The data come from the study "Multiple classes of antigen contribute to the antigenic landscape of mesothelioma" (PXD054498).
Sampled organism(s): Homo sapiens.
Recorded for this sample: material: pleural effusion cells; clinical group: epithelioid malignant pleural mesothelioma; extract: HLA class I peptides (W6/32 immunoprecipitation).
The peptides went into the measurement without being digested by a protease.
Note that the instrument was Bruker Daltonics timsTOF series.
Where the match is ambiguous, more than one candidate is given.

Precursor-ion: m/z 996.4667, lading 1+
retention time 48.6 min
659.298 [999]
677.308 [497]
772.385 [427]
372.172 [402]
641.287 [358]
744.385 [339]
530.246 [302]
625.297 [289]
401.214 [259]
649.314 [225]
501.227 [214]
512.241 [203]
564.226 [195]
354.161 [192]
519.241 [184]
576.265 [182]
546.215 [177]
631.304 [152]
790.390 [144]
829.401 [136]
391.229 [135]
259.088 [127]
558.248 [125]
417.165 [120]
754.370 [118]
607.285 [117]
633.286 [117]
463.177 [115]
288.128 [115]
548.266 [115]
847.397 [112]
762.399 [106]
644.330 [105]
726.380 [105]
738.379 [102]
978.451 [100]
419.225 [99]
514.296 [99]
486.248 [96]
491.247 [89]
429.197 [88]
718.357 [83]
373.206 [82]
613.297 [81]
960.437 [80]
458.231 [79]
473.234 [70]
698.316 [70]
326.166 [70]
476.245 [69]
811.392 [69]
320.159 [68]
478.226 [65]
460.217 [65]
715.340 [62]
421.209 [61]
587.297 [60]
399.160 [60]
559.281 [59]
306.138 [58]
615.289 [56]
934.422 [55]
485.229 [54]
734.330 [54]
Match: EEIFGTIGM [confident]
Mods: none; Mass error: -4.0 ppm; Matched intensity: 54%; Backbone bonds with an ion: 7 of 8; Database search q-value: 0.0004; Protein match: Protein arginine N-methyltransferase 1 (PRMT1, Q99873); Location: 329-337; Taxon: Homo sapiens; Measured neutral mass: 995.459 Da; Residues the ladder does not order: none
Identified fragments: 320.159: y3+, 421.209: y4+, 478.226: y5+, 625.297: y6+, 738.379: y7+, 259.088: b2+, 372.172: b3+, 519.241: b4+, 576.265: b5+, 677.308: b6+, 790.390: b7+, 847.397: b8+, 460.217: y5-H2O+, 607.285: y6-H2O+, 501.227: b4-H2O+, 558.248: b5-H2O+, 659.298: b6-H2O+, 772.385: b7-H2O+, 829.401: b8-H2O+, 491.247: a4+, 548.266: a5+, 649.314: a6+, 762.399: a7+, 978.451: precursor-H2O+, 288.128: internal FGT-H2O, 306.138: internal FGT, 419.225: internal IFGT